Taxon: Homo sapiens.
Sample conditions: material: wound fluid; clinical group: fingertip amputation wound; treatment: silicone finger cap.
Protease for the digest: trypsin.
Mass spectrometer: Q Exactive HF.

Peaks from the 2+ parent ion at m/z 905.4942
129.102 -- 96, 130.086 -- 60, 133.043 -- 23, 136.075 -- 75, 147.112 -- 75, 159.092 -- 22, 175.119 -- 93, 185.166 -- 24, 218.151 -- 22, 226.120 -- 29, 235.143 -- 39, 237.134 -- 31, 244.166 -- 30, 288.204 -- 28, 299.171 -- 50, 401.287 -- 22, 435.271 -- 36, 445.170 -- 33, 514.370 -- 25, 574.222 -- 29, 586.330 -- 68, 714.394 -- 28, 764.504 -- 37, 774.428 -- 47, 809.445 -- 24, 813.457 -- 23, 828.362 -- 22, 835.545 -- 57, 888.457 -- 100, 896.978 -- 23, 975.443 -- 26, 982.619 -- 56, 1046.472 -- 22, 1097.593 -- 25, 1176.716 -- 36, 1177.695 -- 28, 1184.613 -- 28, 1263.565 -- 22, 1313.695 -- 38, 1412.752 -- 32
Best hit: YVGGQEH[+57.0215]FAHLLILR (fairly high, 90%)
Monoisotopic mass: 1808.9686 Da | Mass error: +2.9 ppm | Bond coverage: 9 of 14 | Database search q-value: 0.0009 | Source protein: Alpha-1-acid glycoprotein 1 (ORM1, P02763) | Residues: 109-123 | Organism: Homo sapiens | Neutral mass: 1808.974 Da
What each peak is: immonium Y at 136.08, y1 at 175.12, a2 at 235.14, y2 at 288.20, y3 at 401.29, int(AHLL) at 435.27, y4 at 514.37, y6 at 764.50, y13²⁺ at 774.43, b14-H2O²⁺ at 809.45, b7 at 828.36, y7 at 835.55, prec-NH3²⁺ at 896.98, b8 at 975.44, y8 at 982.62, b9 at 1046.47, y9 at 1176.72